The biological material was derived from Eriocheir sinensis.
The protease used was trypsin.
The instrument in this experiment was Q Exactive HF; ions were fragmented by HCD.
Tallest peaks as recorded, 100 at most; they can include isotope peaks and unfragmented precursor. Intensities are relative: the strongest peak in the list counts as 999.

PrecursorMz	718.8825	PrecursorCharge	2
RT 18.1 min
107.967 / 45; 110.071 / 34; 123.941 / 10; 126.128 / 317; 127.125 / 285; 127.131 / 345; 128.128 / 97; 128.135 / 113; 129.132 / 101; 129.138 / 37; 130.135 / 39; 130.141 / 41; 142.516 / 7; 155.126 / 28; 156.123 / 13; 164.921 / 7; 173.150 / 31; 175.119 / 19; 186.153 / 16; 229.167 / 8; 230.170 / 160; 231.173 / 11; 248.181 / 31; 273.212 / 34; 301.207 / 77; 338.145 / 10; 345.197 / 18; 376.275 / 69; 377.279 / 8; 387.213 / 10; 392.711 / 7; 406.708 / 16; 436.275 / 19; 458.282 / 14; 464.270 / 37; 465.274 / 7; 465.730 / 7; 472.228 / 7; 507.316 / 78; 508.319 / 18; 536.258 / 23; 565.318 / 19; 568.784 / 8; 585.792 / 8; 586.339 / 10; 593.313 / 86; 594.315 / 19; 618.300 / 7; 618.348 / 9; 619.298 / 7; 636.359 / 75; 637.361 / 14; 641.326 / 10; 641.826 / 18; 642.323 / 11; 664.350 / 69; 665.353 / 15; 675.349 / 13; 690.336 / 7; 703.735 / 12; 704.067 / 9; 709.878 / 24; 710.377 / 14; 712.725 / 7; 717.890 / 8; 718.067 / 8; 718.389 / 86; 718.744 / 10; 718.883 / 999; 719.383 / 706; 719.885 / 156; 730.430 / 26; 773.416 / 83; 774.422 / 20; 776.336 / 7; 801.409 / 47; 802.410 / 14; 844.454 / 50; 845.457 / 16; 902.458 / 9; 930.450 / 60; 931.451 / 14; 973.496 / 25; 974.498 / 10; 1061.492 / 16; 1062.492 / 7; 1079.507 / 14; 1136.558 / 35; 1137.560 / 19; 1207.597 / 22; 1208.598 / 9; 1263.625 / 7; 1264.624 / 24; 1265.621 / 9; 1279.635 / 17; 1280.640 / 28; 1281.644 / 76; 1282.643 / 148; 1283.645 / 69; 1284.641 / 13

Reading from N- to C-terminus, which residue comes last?
That is lysine (K).

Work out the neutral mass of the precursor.
The m/z less the proton mass (1.00728), all multiplied by 2, is 1435.750 Da.

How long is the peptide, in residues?
8 residues.

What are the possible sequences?
[TMT6plex]-AYEAHEMK[TMT6plex] (0.99)

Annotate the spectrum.
y1 376.275; y2 507.316; y3 636.359; y4 773.416; y4(2+) 387.213; y5 844.454; y6 973.496; y7 1136.558; y7(2+) 568.784; b1 301.207; b2 464.270; b3 593.313; b4 664.350; b5 801.409; b6 930.450; b6(2+) 465.730; b7 1061.492; y3-H2O 618.348; a1 273.212; a2 436.275; a3 565.318; a6 902.458; p-H2O(2+) 709.878; p(2+) 718.883; EAH internal 338.145; immonium H 110.071; tag ion 230.170; reporter 126.128; reporter 127.125; reporter 127.131; reporter 128.128; reporter 128.135; reporter 129.132; reporter 129.138; reporter 130.135; reporter 130.141; tag ion isotope 231.173; y1 isotope 377.279; b2 isotope 465.274; y2 isotope 508.319; b3 isotope 594.315; y3 isotope 637.361; b4 isotope 665.353; p-H2O(2+) isotope 710.377; p(2+) isotope 719.383; p(2+) 2nd isotope 719.885; y4 isotope 774.422; b5 isotope 802.410; y5 isotope 845.457; b6 isotope 931.451; y6 isotope 974.498; b7 isotope 1062.492; y7 isotope 1137.560